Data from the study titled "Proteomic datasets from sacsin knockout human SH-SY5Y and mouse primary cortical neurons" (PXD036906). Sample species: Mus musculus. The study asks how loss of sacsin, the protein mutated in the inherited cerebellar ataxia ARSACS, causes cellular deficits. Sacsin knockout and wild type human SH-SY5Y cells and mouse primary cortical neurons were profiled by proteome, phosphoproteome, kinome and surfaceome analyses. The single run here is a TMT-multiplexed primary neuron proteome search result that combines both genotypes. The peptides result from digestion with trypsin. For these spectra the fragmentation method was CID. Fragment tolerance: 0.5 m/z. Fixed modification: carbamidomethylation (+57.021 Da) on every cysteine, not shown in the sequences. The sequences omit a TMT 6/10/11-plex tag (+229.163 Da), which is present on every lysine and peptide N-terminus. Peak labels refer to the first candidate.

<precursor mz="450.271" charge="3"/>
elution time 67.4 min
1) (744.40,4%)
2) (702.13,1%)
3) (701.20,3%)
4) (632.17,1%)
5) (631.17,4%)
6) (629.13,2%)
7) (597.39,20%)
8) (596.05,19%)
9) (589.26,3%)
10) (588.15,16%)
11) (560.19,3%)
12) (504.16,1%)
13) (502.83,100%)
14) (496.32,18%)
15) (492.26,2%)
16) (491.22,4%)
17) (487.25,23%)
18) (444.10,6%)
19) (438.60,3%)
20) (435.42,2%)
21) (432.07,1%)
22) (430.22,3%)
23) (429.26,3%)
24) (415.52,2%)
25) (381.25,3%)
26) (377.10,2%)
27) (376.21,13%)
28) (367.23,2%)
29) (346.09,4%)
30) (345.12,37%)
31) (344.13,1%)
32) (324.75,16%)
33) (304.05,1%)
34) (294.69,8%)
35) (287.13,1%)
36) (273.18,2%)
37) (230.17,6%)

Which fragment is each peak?
y6²⁺ 502.83 | b1 345.12 | b6²⁺ 487.25 | b3²⁺ 324.75 | y3 588.15 | y1 376.21 | y3²⁺ 294.69 | y2 491.22 | b4²⁺ 381.25 | y3 M+1 589.26 | y5²⁺ 429.26 | y1 M+1 377.10

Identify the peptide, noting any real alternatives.
DFRIPDK 99%

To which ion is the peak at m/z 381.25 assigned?
m/z 381.25 is assigned as b4²⁺, that is, the first 4 residues (DFRI), charge 2+.